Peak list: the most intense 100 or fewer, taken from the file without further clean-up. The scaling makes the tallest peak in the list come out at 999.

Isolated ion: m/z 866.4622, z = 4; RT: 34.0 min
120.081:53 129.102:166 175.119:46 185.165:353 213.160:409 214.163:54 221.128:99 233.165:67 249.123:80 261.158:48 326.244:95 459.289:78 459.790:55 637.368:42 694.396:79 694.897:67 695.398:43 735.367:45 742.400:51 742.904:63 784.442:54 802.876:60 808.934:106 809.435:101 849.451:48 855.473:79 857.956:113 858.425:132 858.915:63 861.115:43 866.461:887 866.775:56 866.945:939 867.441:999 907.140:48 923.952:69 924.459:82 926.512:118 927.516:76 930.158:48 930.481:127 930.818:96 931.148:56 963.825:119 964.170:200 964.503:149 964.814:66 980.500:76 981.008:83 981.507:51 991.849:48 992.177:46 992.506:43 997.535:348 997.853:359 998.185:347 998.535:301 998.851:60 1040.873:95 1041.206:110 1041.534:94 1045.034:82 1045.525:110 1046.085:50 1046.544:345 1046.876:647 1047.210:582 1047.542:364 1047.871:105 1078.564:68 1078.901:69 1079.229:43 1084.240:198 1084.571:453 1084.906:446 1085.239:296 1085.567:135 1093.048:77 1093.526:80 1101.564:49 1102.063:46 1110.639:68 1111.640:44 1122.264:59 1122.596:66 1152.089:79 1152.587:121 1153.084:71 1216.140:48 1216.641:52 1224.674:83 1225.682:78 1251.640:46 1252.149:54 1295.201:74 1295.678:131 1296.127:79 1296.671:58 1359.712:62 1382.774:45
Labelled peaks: 175.12 y1, 459.29 y7^2+, 637.37 y10^2+, 694.40 y11^2+, 808.93 y13^2+, 923.95 y15^2+, 980.50 y16^2+, 1045.03 y17^2+, 1101.56 y18^2+, 1251.64 y21^2+, 930.16 y24^3+, 963.83 y25^3+, 1046.54 y27^3+, 1084.24 y28^3+, 213.16 b2, 326.24 b3, 1152.09 b21^2+, 1216.14 b22^2+, 742.90 y12-H2O^2+, 1093.05 y18-NH3^2+, 857.96 b16-NH3^2+, 185.17 a2, 866.46 parent^4+, 221.13 int FT-CO, 233.17 int IF-CO, 249.12 int FT, 261.16 int IF, 120.08 imm F, 214.16 b2 M+1, 459.79 y7^2+ M+1, 694.90 y11^2+ M+1, 695.40 y11^2+ M+2, 809.44 y13^2+ M+1, 924.46 y15^2+ M+1, 981.01 y16^2+ M+1, 981.51 y16^2+ M+2, 1046.88 y27^3+ M+1, 1047.21 y27^3+ M+2, 1047.54 y27^3+ M+3, 1084.57 y28^3+ M+1, 1084.91 y28^3+ M+2, 1085.24 y28^3+ M+3, 1102.06 y18^2+ M+1, 1152.59 b21^2+ M+1, 1153.08 b21^2+ M+2, 1216.64 b22^2+ M+1, 1252.15 y21^2+ M+1
Rank 1: VLIFTTAQSAKTLELDDNDNLQDTFIPKRR (high, 99%)
Mods: none | Share of listed intensity explained: 52% | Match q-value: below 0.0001 | Order not fixed by the main ion series: V1-L2, F4-T5, A7-S9, A10-T12, N18-D19, T24-R29

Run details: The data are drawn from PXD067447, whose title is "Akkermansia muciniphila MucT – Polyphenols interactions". The sample was prepared from Akkermansia muciniphila ATCC BAA-835. Experimental condition: strain: MucT (ATCC BAA-835); material: cells; medium: basal medium; treatment: vehicle control; time: 12 h. Protease for the digest: trypsin. Fragmentation: HCD; instrument: Orbitrap Exploris 480.